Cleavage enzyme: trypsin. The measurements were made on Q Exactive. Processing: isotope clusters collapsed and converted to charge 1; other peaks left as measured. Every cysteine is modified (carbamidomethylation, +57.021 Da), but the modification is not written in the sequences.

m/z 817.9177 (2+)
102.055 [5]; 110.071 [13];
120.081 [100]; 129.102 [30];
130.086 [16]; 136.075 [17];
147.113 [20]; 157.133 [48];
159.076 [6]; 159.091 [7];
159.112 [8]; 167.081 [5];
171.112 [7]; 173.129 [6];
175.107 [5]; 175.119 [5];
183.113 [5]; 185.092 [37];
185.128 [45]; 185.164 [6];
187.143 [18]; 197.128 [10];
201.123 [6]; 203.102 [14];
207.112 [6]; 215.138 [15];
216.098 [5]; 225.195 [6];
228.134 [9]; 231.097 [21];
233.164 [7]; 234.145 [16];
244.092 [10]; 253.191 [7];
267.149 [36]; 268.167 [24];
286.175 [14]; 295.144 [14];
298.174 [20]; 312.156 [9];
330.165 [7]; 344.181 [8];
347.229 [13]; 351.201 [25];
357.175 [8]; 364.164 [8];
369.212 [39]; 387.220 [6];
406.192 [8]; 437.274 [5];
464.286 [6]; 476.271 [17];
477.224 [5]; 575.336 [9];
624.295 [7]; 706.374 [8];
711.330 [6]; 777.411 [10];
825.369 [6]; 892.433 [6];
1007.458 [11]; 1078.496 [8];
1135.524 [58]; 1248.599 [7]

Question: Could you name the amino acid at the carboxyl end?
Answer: The residue is lysine (K).

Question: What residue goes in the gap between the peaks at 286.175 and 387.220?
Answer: Subtraction gives 101.045, which matches the residue mass of threonine (T) (101.048).

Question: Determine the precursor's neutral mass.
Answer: With 1.00728 as the proton mass, (m/z − 1.00728) × 2 = 1633.821 Da.

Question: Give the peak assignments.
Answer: 147.113 y1 +K; 234.145 y2 +S; 347.229 y3 +L; 476.271 y4 +E; 575.336 y5 +V; 706.374 y6 +M; 777.411 y7 +A; 892.433 y8 +D; 1007.458 y9 +D; 1078.496 y10 +A; 1135.524 y11 +G; 1248.599 y12 +L; 185.128 b2 +AL; 286.175 b3 +T; 387.220 b4 +T; 129.102 y1-H2O; 130.086 y1-NH3; 268.167 b3-H2O; 369.212 b4-H2O; 157.133 a2; 244.092 internal GAD; 312.156 internal ELS-H2O; 330.165 internal ELS; 357.175 internal LGAD; 102.055 imm(E)

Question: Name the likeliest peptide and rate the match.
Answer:
1. ALTTLGADDAMVELSK, high, 99%

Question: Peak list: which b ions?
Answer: b2, b3 and b4.

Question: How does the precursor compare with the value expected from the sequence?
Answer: Taking 817.9189 as the calculated m/z, the error equals -1.5 ppm.

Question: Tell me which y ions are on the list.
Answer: y1, y2, y3, y4, y5, y6, y7, y8, y9, y10, y11 and y12.